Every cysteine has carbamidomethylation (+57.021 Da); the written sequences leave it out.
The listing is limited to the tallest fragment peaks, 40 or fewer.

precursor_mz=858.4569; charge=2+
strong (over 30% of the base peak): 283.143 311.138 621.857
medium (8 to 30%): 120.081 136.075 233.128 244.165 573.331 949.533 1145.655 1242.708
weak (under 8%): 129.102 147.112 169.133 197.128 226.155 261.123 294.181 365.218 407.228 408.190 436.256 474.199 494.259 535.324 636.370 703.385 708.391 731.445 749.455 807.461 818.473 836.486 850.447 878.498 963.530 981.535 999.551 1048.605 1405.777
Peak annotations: [(147.11, "y_1 +K"), (244.17, "y_2 +P"), (407.23, "y_3 +Y"), (494.26, "y_4 +S"), (708.39, "y_6 +TI"), (807.46, "y_7 +V"), (878.50, "y_8 +A"), (949.53, "y_9 +A"), (1048.61, "y_10 +V"), (1145.66, "y_11 +P"), (573.33, "y_11(2+)"), (1242.71, "y_12 +P"), (621.86, "y_12(2+)"), (1405.78, "y_13 +Y"), (703.39, "y_13(2+)"), (311.14, "b_2 +FY"), (474.20, "b_3 +Y"), (129.10, "y_1-H2O"), (226.16, "y_2-H2O"), (283.14, "a_2"), (169.13, "int(PV-CO)"), (197.13, "int(PV)"), (233.13, "int(YP-CO)"), (261.12, "int(YP)"), (294.18, "int(PPV)"), (365.22, "int(PPVA)"), (436.26, "int(PPVAA)"), (535.32, "int(PPVAAV)"), (120.08, "imm(F)"), (136.08, "imm(Y)")]
Proposed sequence: FYYPPVAAVTISYPK [almost certain]
Molecular formula: C86H122N16O21; Calculated monoisotopic mass: 1714.8970 Da; Mass error: +1.3 ppm; Explained intensity: 94%

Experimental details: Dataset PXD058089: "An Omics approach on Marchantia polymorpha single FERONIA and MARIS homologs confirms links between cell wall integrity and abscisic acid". Taxon: Marchantia polymorpha. Recorded for this sample: run type: fraction series; material: thallus with rhizoids; pooled conditions: Tak-1, Tak-2, Mpfer-1, Mpmri-1; extract: strong cation exchange fractionation; fraction: SCX fraction 8. The peptides come from proteins digested with trypsin. Recorded with HCD fragmentation (instrument: Q Exactive Plus).